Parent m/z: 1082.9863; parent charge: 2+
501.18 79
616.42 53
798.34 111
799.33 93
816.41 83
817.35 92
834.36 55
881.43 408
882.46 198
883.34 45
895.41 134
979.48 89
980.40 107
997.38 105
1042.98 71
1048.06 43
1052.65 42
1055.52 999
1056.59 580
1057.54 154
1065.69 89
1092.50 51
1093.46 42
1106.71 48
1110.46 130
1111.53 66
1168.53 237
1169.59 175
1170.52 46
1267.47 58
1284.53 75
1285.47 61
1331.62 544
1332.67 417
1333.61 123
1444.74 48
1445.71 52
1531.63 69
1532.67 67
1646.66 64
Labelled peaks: y8 (881.43) | y9 +C(+71.04) (1055.52) | y10 +I (1168.53) | y11 +Y (1331.62) | y12 +I (1444.74) | y13 +S (1531.63) | y14 +D (1646.66) | b8 (834.36) | b9 +Y (997.38) | b10 +I (1110.46) | b11 +C(+71.04) (1284.53) | b5-H2O (501.18) | b8-H2O (816.41) | b8-NH3 (817.35) | b9-H2O (979.48) | b9-NH3 (980.40) | b10-H2O (1092.50) | b11-NH3 (1267.47) | y8 iso1 (882.46) | y9 iso1 (1056.59) | b10 iso1 (1111.53) | y10 iso1 (1169.59) | b11 iso1 (1285.47) | y11 iso1 (1332.67) | y12 iso1 (1445.71) | y13 iso1 (1532.67)
Proposed peptide: EGANFDSIYIC(+71.04)PSTFAC(+57.02)AK
Probability correct: 40%
Measured neutral mass: 2163.958 Da

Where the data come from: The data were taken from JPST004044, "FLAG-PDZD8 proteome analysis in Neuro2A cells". Sample species: Mus musculus. Experimental condition: strain: Neuro2A; material: cells; extract: FLAG immunoprecipitate. Proteolysis was carried out with trypsin. Data acquired on LTQ Orbitrap. Expect fragment mass errors of up to 0.5 m/z.